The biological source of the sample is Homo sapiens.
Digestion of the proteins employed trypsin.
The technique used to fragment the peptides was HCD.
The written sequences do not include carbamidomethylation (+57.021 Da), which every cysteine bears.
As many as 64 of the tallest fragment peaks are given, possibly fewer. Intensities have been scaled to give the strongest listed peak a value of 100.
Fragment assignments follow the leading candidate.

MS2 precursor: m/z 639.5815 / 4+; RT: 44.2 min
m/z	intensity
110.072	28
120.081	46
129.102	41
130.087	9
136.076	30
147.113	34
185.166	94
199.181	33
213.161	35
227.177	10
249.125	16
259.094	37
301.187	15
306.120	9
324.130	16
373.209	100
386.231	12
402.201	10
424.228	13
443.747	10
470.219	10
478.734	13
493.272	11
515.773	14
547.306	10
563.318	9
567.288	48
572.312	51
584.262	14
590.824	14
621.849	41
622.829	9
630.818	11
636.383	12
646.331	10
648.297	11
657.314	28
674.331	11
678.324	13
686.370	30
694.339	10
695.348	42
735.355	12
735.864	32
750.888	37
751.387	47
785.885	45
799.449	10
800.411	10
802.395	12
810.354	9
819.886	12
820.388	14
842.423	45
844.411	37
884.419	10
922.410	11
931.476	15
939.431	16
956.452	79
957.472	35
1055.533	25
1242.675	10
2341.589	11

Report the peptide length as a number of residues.
It contains 23 residues.

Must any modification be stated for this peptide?
Negative.

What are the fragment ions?
147.113 y(1) +K | 373.209 y(3) +PE | 567.288 y(5) +GH | 695.348 y(6) +Q | 842.423 y(7) +F | 956.452 y(8) +N | 478.734 y(8)(2+) | 1055.533 y(9) +V | 657.314 y(11)(2+) +EE | 735.355 y(13)(2+) +GV | 785.885 y(14)(2+) +T | 213.161 b(2) +LV | 636.383 b(6) | 799.449 b(7) +Y | 443.747 b(8)(2+) +S | 493.272 b(9)(2+) +V | 572.312 b(11)(2+) +TG | 1242.675 b(12) +V | 621.849 b(12)(2+) | 686.370 b(13)(2+) +E | 750.888 b(14)(2+) +E | 800.411 b(15)(2+) +V | 129.102 y(1)-H2O | 130.087 y(1)-NH3 | 678.324 y(6)-NH3 | 939.431 y(8)-NH3 | 470.219 y(8)-NH3(2+) | 648.297 y(11)-H2O(2+) | 185.166 a(2) | 259.094 int(EE) | 424.228 int(KSHA) | 110.072 H immonium | 120.081 F immonium | 136.076 Y immonium | 751.387 b(14)(2+) M+1

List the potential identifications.
- LVKSHAYSVTGVEEVNFQGHPEK, probability 99%

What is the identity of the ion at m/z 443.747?
m/z 443.747 is identified as b(8)(2+), representing the first 8 residues (LVKSHAYS), charge 2+.